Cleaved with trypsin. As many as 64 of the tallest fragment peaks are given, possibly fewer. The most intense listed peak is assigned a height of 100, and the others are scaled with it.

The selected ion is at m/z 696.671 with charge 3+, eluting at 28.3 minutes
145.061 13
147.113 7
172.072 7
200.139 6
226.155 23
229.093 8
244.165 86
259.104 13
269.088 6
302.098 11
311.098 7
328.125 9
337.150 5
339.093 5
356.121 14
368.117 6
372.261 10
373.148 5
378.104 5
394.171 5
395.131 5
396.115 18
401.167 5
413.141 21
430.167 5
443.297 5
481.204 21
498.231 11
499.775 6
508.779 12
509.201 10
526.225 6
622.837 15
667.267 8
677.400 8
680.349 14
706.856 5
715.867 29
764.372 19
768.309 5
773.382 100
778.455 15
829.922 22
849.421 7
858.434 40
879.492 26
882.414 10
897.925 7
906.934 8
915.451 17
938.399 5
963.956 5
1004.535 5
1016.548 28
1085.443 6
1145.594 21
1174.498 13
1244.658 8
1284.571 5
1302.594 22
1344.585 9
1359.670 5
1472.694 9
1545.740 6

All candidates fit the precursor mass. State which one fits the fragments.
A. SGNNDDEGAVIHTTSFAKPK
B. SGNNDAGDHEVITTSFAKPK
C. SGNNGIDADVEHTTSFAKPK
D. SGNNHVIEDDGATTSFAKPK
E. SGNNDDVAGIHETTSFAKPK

Candidate C.

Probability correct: 99%
Peak assignments:
mz,ion
773.382,y14^2
244.165,y2
858.434,y16^2
715.867,y13^2
1016.548,y9
879.492,y8
226.155,y2-H2O
829.922,y15^2
481.204,int DVEH
413.141,b5-NH3
1145.594,y10
764.372,y14-H2O^2
915.451,y17^2
622.837,y11^2
778.455,y7
356.121,b4-NH3
680.349,y12^2
145.061,b2
259.104,b3
508.779,y9^2
302.098,int DAD
372.261,y3
906.934,y17-NH3^2
1244.658,y11
677.400,y6
229.093,int NN
172.072,int GN
849.421,y16-H2O^2
147.113,y1
1545.740,y14
200.139,int AK
526.225,b6-NH3
499.775,y9-H2O^2
430.167,b5
373.148,b4
401.167,int DADV
443.297,y4
963.956,y18-NH3^2
706.856,y13-H2O^2